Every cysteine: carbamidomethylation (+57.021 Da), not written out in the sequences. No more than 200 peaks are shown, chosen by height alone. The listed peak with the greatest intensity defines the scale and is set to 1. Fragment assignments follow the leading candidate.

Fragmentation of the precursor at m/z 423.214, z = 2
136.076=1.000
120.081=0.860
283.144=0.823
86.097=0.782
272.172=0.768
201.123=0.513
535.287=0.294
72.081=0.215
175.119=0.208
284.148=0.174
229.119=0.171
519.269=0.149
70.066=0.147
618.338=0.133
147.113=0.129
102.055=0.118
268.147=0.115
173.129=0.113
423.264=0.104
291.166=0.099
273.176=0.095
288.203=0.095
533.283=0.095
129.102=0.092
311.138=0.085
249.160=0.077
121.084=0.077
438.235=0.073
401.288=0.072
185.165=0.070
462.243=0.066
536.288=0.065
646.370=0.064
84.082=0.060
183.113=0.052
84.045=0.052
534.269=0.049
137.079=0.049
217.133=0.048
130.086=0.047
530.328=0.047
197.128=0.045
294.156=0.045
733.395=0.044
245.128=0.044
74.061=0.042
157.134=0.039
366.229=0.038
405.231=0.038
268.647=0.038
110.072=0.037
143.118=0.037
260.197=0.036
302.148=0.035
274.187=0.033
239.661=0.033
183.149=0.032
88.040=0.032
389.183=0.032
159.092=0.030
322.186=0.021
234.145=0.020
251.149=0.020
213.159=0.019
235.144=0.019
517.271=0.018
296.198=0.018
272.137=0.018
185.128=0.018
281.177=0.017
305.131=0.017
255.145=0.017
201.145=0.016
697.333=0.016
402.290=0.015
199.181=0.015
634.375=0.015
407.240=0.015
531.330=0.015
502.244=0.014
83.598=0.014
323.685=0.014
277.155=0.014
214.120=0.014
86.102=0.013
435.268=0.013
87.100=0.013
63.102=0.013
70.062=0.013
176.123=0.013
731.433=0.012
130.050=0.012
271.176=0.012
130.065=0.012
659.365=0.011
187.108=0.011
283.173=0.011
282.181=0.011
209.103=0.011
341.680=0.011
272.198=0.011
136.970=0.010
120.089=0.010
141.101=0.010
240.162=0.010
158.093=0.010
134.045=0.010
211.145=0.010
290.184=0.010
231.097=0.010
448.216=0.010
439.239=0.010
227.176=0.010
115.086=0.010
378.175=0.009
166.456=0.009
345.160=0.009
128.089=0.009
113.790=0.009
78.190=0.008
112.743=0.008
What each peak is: 147.11 -> y1, 234.15 -> y2, 291.17 -> y3, 438.24 -> y4, 535.29 -> y5, 268.15 -> y5 2+, 341.68 -> y6 2+, 311.14 -> b2, 129.10 -> y1-H2O, 130.09 -> y1-NH3, 517.27 -> y5-H2O, 283.14 -> a2, 217.13 -> internal-FP-CO, 245.13 -> internal-FP, 302.15 -> internal-PFG, 389.18 -> internal-PFGS, 70.07 -> Imm-P, 84.08 -> Imm-K-NH3, 120.08 -> Imm-F, 136.08 -> Imm-Y, 121.08 -> Imm-F 13C, 137.08 -> Imm-Y 13C, 268.65 -> y5 2+ 13C, 284.15 -> a2 13C, 439.24 -> y4 13C, 536.29 -> y5 13C
Best match: YFPFGSK
Est. probability: 0.99
Calculated mass: 844.4119 Da | Backbone bonds with an ion: 6 of 6 | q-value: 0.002 | Protein's organism: Psylliodes chrysocephalus | Precursor neutral mass: 844.413 Da | Residues whose order the peaks leave open: none

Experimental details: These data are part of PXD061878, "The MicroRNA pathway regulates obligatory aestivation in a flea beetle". Taxonomy: Psylliodes chrysocephalus. Sample conditions: material: whole body, adult females (pool of 4). Digestion protease: trypsin. Acquisition: HCD on Q Exactive.